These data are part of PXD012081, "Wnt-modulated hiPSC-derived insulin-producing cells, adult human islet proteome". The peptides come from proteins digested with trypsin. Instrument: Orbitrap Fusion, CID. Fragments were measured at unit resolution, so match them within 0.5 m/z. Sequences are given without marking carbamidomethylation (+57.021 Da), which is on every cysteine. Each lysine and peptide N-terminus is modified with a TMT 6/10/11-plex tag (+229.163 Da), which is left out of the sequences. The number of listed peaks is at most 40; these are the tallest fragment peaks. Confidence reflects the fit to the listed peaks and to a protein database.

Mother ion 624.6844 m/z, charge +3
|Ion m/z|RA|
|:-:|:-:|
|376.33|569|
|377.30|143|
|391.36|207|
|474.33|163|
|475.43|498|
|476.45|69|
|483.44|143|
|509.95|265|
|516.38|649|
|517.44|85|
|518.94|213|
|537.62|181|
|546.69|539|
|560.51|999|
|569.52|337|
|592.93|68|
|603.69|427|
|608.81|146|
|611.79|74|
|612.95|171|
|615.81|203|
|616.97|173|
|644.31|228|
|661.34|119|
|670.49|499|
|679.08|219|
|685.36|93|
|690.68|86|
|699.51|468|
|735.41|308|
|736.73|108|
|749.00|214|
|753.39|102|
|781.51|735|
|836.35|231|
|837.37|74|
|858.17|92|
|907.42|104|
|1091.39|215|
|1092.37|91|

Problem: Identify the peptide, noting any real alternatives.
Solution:
1) NGDQHPSATLFVK [99%]

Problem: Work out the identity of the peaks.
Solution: y1 (376.33) | y1+i (377.30) | b5²⁺ (391.36) | b7-H2O²⁺ (474.33) | y2 (475.43) | y2+i (476.45) | b7²⁺ (483.44) | b8-H2O²⁺ (509.95) | b3 (516.38) | b3+i (517.44) | b8²⁺ (518.94) | y8²⁺ (546.69) | b9-H2O²⁺ (560.51) | b9²⁺ (569.52) | b4 (644.31) | y10²⁺ (679.08) | b11²⁺ (699.51) | y4 (735.41) | y11²⁺ (736.73) | b12²⁺ (749.00) | a5 (753.39) | b5 (781.51) | y5 (836.35) | y5+i (837.37) | y6 (907.42)